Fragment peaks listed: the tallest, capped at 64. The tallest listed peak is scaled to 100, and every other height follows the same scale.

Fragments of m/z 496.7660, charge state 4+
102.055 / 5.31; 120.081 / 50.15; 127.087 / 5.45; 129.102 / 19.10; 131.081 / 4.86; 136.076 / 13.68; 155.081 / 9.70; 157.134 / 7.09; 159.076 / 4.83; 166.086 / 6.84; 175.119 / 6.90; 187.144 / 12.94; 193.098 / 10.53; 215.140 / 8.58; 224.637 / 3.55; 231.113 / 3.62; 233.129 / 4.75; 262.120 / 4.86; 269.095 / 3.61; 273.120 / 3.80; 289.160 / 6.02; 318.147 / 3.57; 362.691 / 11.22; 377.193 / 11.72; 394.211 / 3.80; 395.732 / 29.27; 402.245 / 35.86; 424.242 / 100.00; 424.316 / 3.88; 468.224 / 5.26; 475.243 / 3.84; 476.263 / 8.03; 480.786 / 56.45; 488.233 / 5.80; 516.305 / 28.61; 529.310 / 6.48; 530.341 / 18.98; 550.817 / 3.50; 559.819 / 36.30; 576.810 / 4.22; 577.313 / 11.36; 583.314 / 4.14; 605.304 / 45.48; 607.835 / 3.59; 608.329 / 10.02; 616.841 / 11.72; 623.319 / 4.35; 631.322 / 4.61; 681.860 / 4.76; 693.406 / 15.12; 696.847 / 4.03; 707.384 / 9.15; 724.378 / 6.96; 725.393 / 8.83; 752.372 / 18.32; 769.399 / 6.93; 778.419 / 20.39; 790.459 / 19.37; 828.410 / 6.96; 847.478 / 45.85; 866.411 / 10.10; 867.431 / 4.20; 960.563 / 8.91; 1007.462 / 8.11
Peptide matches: {"GYRVEFNSAIGPYKGGLR": "99%"}
Modified residues: none
Mass error: +1.1 ppm
Intensity explained: 78%
Backbone bonds with an ion: 13 of 17
Residues whose order the peaks leave open: G1-R3, G15-L17
Assignments:
- imm. E, 102.055
- imm. F, 120.081
- internal-GP-CO, 127.087
- internal-SA-CO, 131.081
- imm. Y, 136.076
- internal-GP, 155.081
- internal-SA, 159.076
- y1, 175.119
- a2, 193.098
- internal-FN, 262.120
- internal-NSA, 273.120
- internal-GPY, 318.147
- b3, 377.193
- y7^2, 395.732
- y4, 402.245
- y8^2, 424.242
- b8-H2O^2, 468.224
- b4, 476.263
- y9^2, 480.786
- y10^2, 516.305
- y5, 530.341
- y11-H2O^2, 550.817
- y11^2, 559.819
- a5, 577.313
- b5, 605.304
- y12-H2O^2, 607.835
- y12-NH3^2, 608.329
- y12^2, 616.841
- y13-NH3^2, 681.860
- y6, 693.406
- a6, 724.378
- b6, 752.372
- y7, 790.459
- y8, 847.478
- b7, 866.411
- y9, 960.563
- b9-NH3, 1007.462

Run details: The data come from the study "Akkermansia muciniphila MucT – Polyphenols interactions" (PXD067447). The specimen is from Akkermansia muciniphila ATCC BAA-835. Sample details: strain: MucT (ATCC BAA-835); material: cells; medium: basal medium; treatment: vehicle control; time: 21 h. Proteins were cut into peptides with trypsin. The instrument in this experiment was Orbitrap Exploris 480; ions were fragmented by HCD.